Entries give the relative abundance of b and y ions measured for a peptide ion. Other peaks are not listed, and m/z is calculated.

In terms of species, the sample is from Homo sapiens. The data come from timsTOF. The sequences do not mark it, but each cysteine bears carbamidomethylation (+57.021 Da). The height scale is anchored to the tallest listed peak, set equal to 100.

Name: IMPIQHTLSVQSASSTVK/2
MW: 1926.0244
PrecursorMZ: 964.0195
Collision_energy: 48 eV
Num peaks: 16
245.132 60 b2
347.229 75 y3
455.269 28 b4
521.293 81 y5
583.327 52 b5
679.362 55 y7
720.386 77 b6
807.421 100 y8
821.434 64 b7
906.489 29 y9
993.521 27 y10
1106.605 55 y11
1207.653 37 y12
1248.677 55 b11
1344.712 85 y13
1682.907 31 y16

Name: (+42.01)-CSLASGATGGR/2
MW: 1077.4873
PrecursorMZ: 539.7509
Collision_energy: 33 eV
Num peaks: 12
203.048 40 b1
289.162 41 y3
290.081 71 b2
390.210 13 y4
403.165 28 b3
461.247 33 y5
474.202 53 b4
518.268 59 y6
605.300 41 y7
676.337 100 y8
789.421 43 y9
876.453 42 y10

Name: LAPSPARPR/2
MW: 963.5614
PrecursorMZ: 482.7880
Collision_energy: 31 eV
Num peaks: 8
272.172 23 y2
499.310 22 y4
596.363 100 y5
683.395 72 y6
693.404 24 b7
780.448 83 y7
790.457 19 b8
851.485 33 y8

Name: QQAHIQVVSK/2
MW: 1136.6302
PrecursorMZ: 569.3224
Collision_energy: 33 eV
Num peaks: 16
234.145 45 y2
257.124 50 b2
328.162 24 b3
333.213 22 y3
432.282 85 y4
465.220 42 b4
560.340 74 y5
578.305 45 b5
673.424 100 y6
706.363 34 b6
805.432 29 b7
810.483 60 y7
881.520 39 y8
904.500 52 b8
991.532 31 b9
1009.579 46 y9

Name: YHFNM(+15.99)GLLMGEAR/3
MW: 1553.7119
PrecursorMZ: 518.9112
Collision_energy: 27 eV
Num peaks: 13
282.134 42 y5++
301.130 24 b2
375.199 10 y3
432.220 60 y4
448.198 61 b3
497.246 20 y9++
562.257 85 b9++
563.261 100 y5
655.289 95 b11++
676.345 99 y6
766.298 45 b6
879.382 61 b7
992.466 30 b8

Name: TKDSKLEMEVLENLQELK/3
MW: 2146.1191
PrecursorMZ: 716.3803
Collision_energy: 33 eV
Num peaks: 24
345.177 43 b3
389.239 63 y3
467.239 61 b8++
493.779 100 y8++
517.298 39 y4
531.760 94 b9++
560.304 43 b5
581.295 68 b10++
630.382 66 y5
637.837 75 b11++
673.355 44 y11++
673.388 46 b6
702.358 67 b12++
744.425 75 y6
802.430 19 b7
815.921 38 b14++
873.468 33 y7
901.982 87 y15++
959.496 52 y16++
986.552 7 y8
1023.543 22 y17++
1062.514 49 b9
1085.620 24 y9
1161.582 17 b10